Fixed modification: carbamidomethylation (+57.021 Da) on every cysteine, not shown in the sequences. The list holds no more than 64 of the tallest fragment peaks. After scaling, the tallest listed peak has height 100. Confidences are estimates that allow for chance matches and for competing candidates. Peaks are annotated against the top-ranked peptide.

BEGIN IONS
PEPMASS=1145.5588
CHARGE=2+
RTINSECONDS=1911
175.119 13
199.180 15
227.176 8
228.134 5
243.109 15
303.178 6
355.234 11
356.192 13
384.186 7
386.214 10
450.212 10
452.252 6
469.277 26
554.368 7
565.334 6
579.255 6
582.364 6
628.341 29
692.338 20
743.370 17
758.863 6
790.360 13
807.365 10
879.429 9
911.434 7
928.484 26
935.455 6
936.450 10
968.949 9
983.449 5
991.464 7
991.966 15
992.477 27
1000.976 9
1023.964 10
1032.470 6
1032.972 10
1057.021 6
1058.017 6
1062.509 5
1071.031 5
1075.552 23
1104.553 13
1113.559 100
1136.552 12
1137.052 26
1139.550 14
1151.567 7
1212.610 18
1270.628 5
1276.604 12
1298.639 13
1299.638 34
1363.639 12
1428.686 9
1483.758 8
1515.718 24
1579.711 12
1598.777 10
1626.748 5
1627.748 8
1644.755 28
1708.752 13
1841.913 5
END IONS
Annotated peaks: 175.119 -> y1+ | 303.178 -> y2+ | 450.212 -> y3+ | 579.255 -> y4+ | 692.338 -> y5+ | 807.365 -> y6+ | 935.455 -> y7+ | 992.477 -> y8+ | 1139.550 -> y9+ | 1276.604 -> y10+ | 1363.639 -> y11+ | 1579.711 -> y13+ | 790.360 -> y13++ | 1708.752 -> y14+ | 911.434 -> y15++ | 1032.470 -> y17++ | 227.176 -> b2+ | 355.234 -> b3+ | 469.277 -> b4+ | 582.364 -> b5+ | 1151.567 -> b10+ | 1298.639 -> b11+ | 1483.758 -> b13+ | 1598.777 -> b14+ | 386.214 -> y3-CH4SO+ | 628.341 -> y5-CH4SO+ | 743.370 -> y6-CH4SO+ | 928.484 -> y8-CH4SO+ | 1075.552 -> y9-CH4SO+ | 1212.610 -> y10-CH4SO+ | 1299.638 -> y11-CH4SO+ | 1428.686 -> y12-CH4SO+ | 1515.718 -> y13-CH4SO+ | 1644.755 -> y14-CH4SO+ | 879.429 -> y15-CH4SO++ | 1023.964 -> y17-NH3++ | 452.252 -> b4-NH3+ | 565.334 -> b5-NH3+ | 199.180 -> a2+ | 554.368 -> a5+ | 1113.559 -> p-CH4SO++ | 1136.552 -> p-H2O++ | 1137.052 -> p-NH3++ | 228.134 -> int. NI | 243.109 -> int. QN | 356.192 -> int. LQN | 1032.972 -> y17++ isotope
Assignment: LLQNIESESHFGKDLEM[+15.9949]QR 99%
Error: -1.3 ppm
Bond coverage: 16 of 18
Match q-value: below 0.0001
Protein: Membrane protein insertase YidC (yidC, A0A2D3L8E2)
Residues the ladder does not order: S7-E8

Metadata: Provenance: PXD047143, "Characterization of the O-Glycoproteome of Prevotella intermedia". This one is from Prevotella intermedia ATCC 25611 = DSM 20706. Sample conditions: strain: ATCC 25611. The digesting enzyme was trypsin. The instrument was Orbitrap Fusion Lumos.